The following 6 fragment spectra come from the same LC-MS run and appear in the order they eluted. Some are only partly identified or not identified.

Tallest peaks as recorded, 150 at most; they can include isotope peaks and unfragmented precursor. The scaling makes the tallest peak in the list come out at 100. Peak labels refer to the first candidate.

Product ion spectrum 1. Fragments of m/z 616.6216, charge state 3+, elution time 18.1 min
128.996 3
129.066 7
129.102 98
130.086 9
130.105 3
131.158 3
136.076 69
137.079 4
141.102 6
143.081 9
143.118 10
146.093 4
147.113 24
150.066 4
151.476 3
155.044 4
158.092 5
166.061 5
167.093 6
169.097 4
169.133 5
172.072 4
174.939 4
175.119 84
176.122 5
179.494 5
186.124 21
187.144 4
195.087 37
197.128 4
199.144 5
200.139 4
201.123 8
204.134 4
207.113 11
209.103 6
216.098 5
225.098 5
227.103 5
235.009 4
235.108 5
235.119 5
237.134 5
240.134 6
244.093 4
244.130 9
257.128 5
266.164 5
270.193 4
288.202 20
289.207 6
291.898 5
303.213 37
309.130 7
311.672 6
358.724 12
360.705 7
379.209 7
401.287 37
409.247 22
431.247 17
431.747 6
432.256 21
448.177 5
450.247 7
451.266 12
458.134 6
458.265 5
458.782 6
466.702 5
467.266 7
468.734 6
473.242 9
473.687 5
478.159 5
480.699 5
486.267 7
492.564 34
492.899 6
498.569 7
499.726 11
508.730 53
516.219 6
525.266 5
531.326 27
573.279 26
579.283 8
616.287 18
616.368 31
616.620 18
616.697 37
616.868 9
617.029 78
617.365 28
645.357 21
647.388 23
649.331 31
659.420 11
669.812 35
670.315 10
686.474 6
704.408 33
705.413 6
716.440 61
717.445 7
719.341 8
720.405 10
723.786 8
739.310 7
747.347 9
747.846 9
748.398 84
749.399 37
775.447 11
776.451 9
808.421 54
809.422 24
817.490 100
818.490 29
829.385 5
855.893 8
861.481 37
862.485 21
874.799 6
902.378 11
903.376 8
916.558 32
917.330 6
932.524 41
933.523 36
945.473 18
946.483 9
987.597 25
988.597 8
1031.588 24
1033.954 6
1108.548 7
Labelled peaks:
  175.119 y1
  288.202 y2
  401.287 y3
  645.357 y5
  808.421 y6
  945.473 y7
  473.242 y7^2+
  1108.548 y8
  195.087 b2
  309.130 b3
  739.310 b7
  902.378 b8
  723.786 b12^2+
  158.092 y1-NH3
  270.193 y2-H2O
  167.093 a2
  616.287 p^3+
  136.076 immonium Y
  137.079 immonium Y 13C
  176.122 y1 13C
  289.207 y2 13C
  616.620 p^3+ 13C
  809.422 y6 13C
  903.376 b8 13C
  946.483 y7 13C
Peptide candidates:
#1 HGNSTQNYHYEDLIR picked at isotope +1 - almost certain

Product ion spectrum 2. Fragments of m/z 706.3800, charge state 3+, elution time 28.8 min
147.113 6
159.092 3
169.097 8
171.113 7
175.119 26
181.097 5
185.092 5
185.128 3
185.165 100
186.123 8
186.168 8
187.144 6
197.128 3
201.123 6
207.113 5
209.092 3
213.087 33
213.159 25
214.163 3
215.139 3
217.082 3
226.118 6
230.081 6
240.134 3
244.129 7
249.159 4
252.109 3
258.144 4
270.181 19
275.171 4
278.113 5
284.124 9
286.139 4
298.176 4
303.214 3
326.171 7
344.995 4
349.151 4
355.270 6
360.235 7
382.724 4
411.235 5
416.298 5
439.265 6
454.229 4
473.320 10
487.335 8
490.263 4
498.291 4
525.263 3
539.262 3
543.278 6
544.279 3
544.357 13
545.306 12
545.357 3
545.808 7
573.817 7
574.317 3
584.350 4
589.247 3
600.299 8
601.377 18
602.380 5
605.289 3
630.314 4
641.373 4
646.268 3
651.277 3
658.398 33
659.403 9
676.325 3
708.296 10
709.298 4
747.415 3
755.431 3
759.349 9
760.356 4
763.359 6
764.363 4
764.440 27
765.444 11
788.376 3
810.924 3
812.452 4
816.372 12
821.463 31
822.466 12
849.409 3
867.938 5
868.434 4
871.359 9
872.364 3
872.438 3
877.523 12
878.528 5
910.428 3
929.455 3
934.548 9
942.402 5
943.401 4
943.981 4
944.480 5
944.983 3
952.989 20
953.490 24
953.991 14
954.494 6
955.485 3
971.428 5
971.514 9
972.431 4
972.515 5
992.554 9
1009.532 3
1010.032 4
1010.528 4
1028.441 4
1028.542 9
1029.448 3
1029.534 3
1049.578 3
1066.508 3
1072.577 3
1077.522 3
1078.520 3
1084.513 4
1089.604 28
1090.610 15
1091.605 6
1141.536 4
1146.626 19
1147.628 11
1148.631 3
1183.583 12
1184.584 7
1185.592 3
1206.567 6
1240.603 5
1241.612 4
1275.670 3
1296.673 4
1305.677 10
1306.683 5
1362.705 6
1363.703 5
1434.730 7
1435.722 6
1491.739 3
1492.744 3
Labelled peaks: no ion series assigned
Peptide candidates: unassigned

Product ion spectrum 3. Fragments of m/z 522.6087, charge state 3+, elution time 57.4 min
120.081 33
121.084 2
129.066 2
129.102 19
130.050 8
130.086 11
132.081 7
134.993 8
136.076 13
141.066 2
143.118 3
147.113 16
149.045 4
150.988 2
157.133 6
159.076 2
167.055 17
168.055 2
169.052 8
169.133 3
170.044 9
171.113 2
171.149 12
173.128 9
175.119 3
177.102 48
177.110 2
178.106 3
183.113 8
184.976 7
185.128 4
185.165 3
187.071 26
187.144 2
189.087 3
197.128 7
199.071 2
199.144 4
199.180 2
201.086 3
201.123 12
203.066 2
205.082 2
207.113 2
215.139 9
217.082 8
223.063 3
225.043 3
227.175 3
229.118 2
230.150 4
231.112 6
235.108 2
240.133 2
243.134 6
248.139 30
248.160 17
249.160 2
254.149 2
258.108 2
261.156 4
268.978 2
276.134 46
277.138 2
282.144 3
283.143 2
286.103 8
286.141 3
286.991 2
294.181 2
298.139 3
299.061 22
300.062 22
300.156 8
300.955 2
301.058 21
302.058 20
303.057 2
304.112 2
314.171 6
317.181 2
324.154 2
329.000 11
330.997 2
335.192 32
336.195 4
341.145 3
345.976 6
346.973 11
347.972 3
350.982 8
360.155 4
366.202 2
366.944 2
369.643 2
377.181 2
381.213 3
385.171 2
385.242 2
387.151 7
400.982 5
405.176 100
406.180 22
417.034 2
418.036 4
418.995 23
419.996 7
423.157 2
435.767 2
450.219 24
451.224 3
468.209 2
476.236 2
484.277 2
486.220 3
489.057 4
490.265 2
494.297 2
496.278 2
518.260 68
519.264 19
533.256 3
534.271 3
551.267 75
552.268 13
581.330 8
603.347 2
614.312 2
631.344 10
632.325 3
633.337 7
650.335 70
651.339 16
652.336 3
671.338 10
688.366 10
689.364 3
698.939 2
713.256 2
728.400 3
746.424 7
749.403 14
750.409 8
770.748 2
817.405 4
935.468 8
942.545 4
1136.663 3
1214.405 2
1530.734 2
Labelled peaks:
  147.113 y1
  248.160 y2
  335.192 y3
  450.219 y4
  551.267 y5
  650.335 y6
  749.403 y7
  935.468 y9
  276.134 b2
  405.176 b3
  518.260 b4
  631.344 b5
  688.366 b6
  817.405 b7
  129.102 y1-H2O
  130.086 y1-NH3
  230.150 y2-H2O
  317.181 y3-H2O
  533.256 y5-H2O
  632.325 y6-H2O
  366.202 y7-H2O^2+
  177.102 a1
  248.139 a2
  377.181 a3
  490.265 a4
  603.347 a5
  143.118 internal LG-CO
  159.076 internal GE-CO
  171.113 internal LG
  171.149 internal VV-CO
  173.128 internal VT-CO
  183.113 internal VT-H2O
  187.071 internal GE
  189.087 internal ST
  199.071 internal TD-H2O
  199.144 internal VV
  199.180 internal LL-CO
  201.086 internal AE
  201.123 internal VT
  203.066 internal DS
  215.139 internal EL-CO
  217.082 internal TD
  227.175 internal LL
  229.118 internal EV
  243.134 internal EL
  282.144 internal LGE-H2O
  286.103 internal TDS-H2O
  286.141 internal GEV
  300.156 internal LGE
  304.112 internal TDS
  314.171 internal AEL
  120.081 immonium F
  121.084 immonium F 13C
  178.106 a1 13C
  277.138 b2 13C
  336.195 y3 13C
  406.180 b3 13C
  451.224 y4 13C
  519.264 b4 13C
  552.268 y5 13C
  651.339 y6 13C
  689.364 b6 13C
  750.409 y7 13C
Peptide candidates:
#1 (+57.02)-FAELLGEVVTDSTK - more likely than not

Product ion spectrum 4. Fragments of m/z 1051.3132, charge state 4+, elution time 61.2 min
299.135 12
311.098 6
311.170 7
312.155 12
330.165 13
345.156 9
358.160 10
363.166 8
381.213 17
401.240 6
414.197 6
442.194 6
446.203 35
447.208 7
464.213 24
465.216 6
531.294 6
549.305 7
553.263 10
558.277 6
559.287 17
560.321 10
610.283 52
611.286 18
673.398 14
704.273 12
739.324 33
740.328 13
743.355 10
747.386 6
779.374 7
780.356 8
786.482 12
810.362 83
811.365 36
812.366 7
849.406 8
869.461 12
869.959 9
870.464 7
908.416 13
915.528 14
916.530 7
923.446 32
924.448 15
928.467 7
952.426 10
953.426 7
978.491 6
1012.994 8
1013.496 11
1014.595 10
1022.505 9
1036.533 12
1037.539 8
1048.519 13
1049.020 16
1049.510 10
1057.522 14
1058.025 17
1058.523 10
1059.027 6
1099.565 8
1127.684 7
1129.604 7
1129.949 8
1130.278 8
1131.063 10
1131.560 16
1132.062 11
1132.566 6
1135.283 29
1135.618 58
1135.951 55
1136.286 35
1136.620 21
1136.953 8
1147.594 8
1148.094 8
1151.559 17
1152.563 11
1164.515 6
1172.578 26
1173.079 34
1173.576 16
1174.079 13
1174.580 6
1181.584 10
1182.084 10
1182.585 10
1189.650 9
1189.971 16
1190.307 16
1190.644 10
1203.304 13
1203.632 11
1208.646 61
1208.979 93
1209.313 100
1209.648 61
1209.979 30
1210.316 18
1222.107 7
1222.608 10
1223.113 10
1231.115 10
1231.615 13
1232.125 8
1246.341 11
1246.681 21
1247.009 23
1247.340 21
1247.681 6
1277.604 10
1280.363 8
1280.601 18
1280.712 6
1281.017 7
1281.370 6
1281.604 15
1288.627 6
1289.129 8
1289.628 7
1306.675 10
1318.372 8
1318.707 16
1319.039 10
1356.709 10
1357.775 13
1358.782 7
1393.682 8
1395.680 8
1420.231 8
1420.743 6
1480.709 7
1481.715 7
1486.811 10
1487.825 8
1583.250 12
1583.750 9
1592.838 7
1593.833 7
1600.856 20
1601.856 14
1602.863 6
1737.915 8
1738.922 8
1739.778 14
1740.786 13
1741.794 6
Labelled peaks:
  560.321 y5
  673.398 y6
  786.482 y7
  915.528 y8
  1014.595 y9
  1127.684 y10
  1357.775 y12
  1486.811 y13
  1600.856 y14
  1737.915 y15
  869.461 y15^2+
  1147.594 y23^2+
  1420.231 y28^2+
  1135.283 y33^3+
  1189.650 y34^3+
  1208.646 y35^3+
  1246.341 y36^3+
  363.166 b3
  464.213 b4
  345.156 b3-H2O
  446.203 b4-H2O
  559.287 b5-H2O
  779.374 b7-H2O
  780.356 b7-NH3
  447.208 b4-H2O 13C
  465.216 b4 13C
  869.959 y15^2+ 13C
  870.464 y15^2+ 13C2
  916.530 y8 13C
  1135.618 y33^3+ 13C
  1135.951 y33^3+ 13C2
  1136.286 y33^3+ 13C3
  1148.094 y23^2+ 13C
  1208.979 y35^3+ 13C
  1209.313 y35^3+ 13C2
  1209.648 y35^3+ 13C3
  1246.681 y36^3+ 13C
  1247.009 y36^3+ 13C2
  1247.340 y36^3+ 13C3
  1358.782 y12 13C
  1420.743 y28^2+ 13C
  1487.825 y13 13C
  1601.856 y14 13C
  1602.863 y14 13C2
  1738.922 y15 13C
Peptide candidates:
#1 FTNTIGYPVVLRPAYTLGGSGGGIAHNETELVEILTNGLR picked at isotope +2 - highly likely

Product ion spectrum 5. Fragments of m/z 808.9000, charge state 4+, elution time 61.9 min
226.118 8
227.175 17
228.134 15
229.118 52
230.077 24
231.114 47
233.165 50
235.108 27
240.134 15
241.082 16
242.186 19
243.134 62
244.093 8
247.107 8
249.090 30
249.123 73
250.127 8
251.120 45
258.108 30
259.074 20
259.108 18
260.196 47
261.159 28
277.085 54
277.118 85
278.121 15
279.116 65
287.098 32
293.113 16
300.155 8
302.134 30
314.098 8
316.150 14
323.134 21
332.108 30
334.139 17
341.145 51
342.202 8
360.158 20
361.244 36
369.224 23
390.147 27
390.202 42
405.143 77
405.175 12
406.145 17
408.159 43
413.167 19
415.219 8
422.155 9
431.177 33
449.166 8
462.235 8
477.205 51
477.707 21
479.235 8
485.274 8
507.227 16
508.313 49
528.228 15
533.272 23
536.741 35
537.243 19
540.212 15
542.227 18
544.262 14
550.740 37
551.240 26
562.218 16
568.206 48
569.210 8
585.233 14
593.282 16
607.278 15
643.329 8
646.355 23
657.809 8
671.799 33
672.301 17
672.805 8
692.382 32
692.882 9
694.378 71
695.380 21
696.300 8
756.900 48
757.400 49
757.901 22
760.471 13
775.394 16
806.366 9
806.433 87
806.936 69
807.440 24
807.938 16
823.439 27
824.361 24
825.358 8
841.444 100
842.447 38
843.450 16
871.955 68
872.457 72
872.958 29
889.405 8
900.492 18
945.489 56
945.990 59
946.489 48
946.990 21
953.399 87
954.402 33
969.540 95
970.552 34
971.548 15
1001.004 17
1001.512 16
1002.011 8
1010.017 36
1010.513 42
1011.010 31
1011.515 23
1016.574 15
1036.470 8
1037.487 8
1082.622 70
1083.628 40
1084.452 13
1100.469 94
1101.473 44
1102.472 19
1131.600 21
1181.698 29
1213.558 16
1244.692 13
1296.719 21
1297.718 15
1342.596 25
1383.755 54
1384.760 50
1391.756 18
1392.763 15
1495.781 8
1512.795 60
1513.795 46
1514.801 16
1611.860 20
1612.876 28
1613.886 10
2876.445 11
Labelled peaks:
  260.196 y2
  361.244 y3
  508.313 y4
  694.378 y6
  841.444 y7
  969.540 y8
  485.274 y8^2+
  1082.622 y9
  1181.698 y10
  1296.719 y11
  1383.755 y12
  692.382 y12^2+
  1512.795 y13
  756.900 y13^2+
  1611.860 y14
  806.433 y14^2+
  871.955 y15^2+
  945.489 y16^2+
  1010.017 y17^2+
  277.085 b2
  405.143 b3
  568.206 b4
  696.300 b5
  824.361 b6
  953.399 b7
  477.205 b7^2+
  1100.469 b8
  550.740 b8^2+
  1213.558 b9
  607.278 b9^2+
  1342.596 b10
  671.799 b10^2+
  242.186 y2-H2O
  823.439 y7-H2O
  1001.004 y17-H2O^2+
  259.074 b2-H2O
  341.145 b3-CH4SO
  889.405 b7-CH4SO
  1036.470 b8-CH4SO
  542.227 b8-NH3^2+
  249.090 a2
  540.212 a4
  229.118 internal VE
  231.114 internal MV
  233.165 internal FI-CO
  243.134 internal IE
  249.123 internal FT
  251.120 internal FM-CO
  258.108 internal EQ
  259.108 internal EF-H2O
  261.159 internal FI
  277.118 internal EF
  279.116 internal FM
  302.134 internal SDV
  314.098 internal ESD-H2O
  316.150 internal VES
  332.108 internal ESD
  334.139 internal FGE
  360.158 internal MVE
  390.147 internal EFM-H2O
  390.202 internal EFI
  405.175 internal QEF
  408.159 internal EFM
  415.219 internal SDVL
  431.177 internal VESD
  462.235 internal KFGE
  507.227 internal EFMV
  533.272 internal KQEF
  250.127 internal FT 13C
  278.121 internal EF 13C
  406.145 b3 13C
  477.707 b7^2+ 13C
  551.240 b8^2+ 13C
  569.210 b4 13C
  672.301 b10^2+ 13C
  672.805 b10^2+ 13C2
  692.882 y12^2+ 13C
  695.380 y6 13C
  757.400 y13^2+ 13C
  757.901 y13^2+ 13C2
  806.936 y14^2+ 13C
  807.440 y14^2+ 13C2
  807.938 y14^2+ 13C3
  825.358 b6 13C
  842.447 y7 13C
  843.450 y7 13C2
  872.457 y15^2+ 13C
  872.958 y15^2+ 13C2
  945.990 y16^2+ 13C
  946.489 y16^2+ 13C2
  946.990 y16^2+ 13C3
  954.402 b7 13C
  1001.512 y17-H2O^2+ 13C
  1002.011 y17-H2O^2+ 13C2
  1010.513 y17^2+ 13C
  1011.010 y17^2+ 13C2
  1011.515 y17^2+ 13C3
  1083.628 y9 13C
  1101.473 b8 13C
  1102.472 b8 13C2
  1297.718 y11 13C
  1384.760 y12 13C
  1513.795 y13 13C
  1514.801 y13 13C2
  1612.876 y14 13C
  1613.886 y14 13C2
Peptide candidates:
#1 M(+15.99)EQYKQEFIEFMVESDVLKFGEFTLK picked at isotope +1 - almost certain

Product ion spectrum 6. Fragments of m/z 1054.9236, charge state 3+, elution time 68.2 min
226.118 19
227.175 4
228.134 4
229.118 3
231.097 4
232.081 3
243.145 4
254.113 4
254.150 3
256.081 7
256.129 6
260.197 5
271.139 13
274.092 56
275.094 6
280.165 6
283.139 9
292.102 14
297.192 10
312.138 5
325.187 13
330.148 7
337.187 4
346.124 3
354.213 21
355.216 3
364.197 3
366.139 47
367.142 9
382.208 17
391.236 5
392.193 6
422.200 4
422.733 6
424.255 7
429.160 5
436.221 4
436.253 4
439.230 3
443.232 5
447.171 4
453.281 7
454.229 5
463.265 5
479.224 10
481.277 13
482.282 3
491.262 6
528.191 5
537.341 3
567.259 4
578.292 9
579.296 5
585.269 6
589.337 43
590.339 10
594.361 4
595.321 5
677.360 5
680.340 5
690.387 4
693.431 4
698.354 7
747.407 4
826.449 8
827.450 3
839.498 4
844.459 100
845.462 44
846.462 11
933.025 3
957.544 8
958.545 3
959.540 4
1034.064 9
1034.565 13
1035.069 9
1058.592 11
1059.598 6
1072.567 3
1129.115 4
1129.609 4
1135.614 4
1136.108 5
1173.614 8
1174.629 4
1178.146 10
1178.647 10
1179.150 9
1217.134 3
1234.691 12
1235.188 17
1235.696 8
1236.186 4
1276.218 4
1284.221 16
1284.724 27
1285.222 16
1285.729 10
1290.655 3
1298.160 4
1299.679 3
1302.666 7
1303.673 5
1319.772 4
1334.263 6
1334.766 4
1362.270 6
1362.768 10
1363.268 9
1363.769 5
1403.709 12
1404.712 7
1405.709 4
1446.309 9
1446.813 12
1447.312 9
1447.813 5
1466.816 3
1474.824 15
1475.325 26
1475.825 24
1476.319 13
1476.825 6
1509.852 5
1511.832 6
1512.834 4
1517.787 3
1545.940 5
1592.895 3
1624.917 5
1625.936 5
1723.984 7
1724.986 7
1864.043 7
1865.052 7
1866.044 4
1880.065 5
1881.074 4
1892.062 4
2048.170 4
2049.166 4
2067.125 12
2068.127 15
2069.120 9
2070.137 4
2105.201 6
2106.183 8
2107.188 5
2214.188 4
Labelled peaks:
  260.197 y2
  391.236 y3
  589.337 y5
  690.387 y6
  747.407 y7
  844.459 y8
  422.733 y8^2+
  957.544 y9
  1058.592 y10
  1173.614 y11
  1302.666 y12
  1403.709 y13
  1178.146 y21^2+
  1234.691 y22^2+
  1284.221 y23^2+
  1362.270 y25^2+
  1446.309 y27^2+
  1474.824 y28^2+
  271.139 b3
  439.230 b5
  595.321 b7
  826.449 y8-H2O
  254.113 b3-NH3
  422.200 b5-NH3
  479.224 b6-NH3
  578.292 b7-NH3
  677.360 b8-NH3
  243.145 a3
  226.118 internal GPA
  228.134 internal AGV
  254.150 internal VGP
  256.129 internal PGT
  283.139 internal GPAG
  312.138 internal PTM-H2O
  325.187 internal VGPA
  330.148 internal PTM
  346.124 internal TED
  424.255 internal PAGVV
  443.232 internal PTML
  447.171 internal TEDT
  454.229 internal PGTPT
  537.341 internal PAGVVI
  585.269 internal PGTPTM
  579.296 b7-NH3 13C
  590.339 y5 13C
  827.450 y8-H2O 13C
  845.462 y8 13C
  846.462 y8 13C2
  958.545 y9 13C
  959.540 y9 13C2
  1059.598 y10 13C
  1178.647 y21^2+ 13C
  1179.150 y21^2+ 13C2
  1235.188 y22^2+ 13C
  1235.696 y22^2+ 13C2
  1284.724 y23^2+ 13C
  1285.222 y23^2+ 13C2
  1285.729 y23^2+ 13C3
  1303.673 y12 13C
  1362.768 y25^2+ 13C
  1363.268 y25^2+ 13C2
  1363.769 y25^2+ 13C3
  1404.712 y13 13C
  1405.709 y13 13C2
  1446.813 y27^2+ 13C
  1447.312 y27^2+ 13C2
  1447.813 y27^2+ 13C3
  1475.325 y28^2+ 13C
  1475.825 y28^2+ 13C2
  1476.319 y28^2+ 13C3
Peptide candidates:
#1 NVGPAGVVIVIIREDLITEDTLPGTPTMLK picked at isotope +1 - almost certain

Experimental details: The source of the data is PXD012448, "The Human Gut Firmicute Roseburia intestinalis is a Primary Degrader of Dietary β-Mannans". Source species: Roseburia intestinalis L1-82. Sample conditions: strain: L1-82; genome: PRJNA30005; medium: YCFA with 0.5% glucose; time: mid-exponential phase. Protein cleavage by trypsin. Data were collected with HCD fragmentation on Q Exactive.